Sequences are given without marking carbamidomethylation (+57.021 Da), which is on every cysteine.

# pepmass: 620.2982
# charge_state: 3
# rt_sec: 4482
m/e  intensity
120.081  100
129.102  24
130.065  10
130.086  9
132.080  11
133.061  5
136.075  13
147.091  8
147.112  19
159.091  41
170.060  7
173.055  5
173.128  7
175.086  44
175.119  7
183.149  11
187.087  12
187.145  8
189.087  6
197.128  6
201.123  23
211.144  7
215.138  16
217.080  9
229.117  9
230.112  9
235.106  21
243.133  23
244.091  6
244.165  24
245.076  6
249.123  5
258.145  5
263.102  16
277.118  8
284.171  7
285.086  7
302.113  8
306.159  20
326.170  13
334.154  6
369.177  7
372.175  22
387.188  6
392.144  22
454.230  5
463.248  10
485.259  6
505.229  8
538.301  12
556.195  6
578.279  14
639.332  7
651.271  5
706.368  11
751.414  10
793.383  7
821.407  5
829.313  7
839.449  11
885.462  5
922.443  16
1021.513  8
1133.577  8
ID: FWDFELVTDKN(+0.98)STQK, probability 98%
Modified residues: deamidation on N11; Formula: C85H123N19O28; Bond coverage: 7 of 14; Taxon: Mus musculus; Precursor neutral mass: 1857.873 Da
Explained peaks: Imm-F (120.081); y(1)-H2O (129.102); y(1)-NH3 (130.086); y(1) (147.112); Imm-W (159.091); y(2)-NH3 (258.145); a(2) (306.159); b(2) (334.154); DFE internal (392.144); y(4) (463.248); DFEL internal (505.229); y(5) (578.279); y(6) (706.368); y(8) (922.443); y(9) (1021.513)

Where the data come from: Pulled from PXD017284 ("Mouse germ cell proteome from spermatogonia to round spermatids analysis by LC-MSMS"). Organism(s): Mus musculus. Conditions of this sample: material: male germ cells; fraction: fraction 2. The proteins were cleaved with trypsin. Mass spectrometer Q Exactive HF, fragmentation HCD.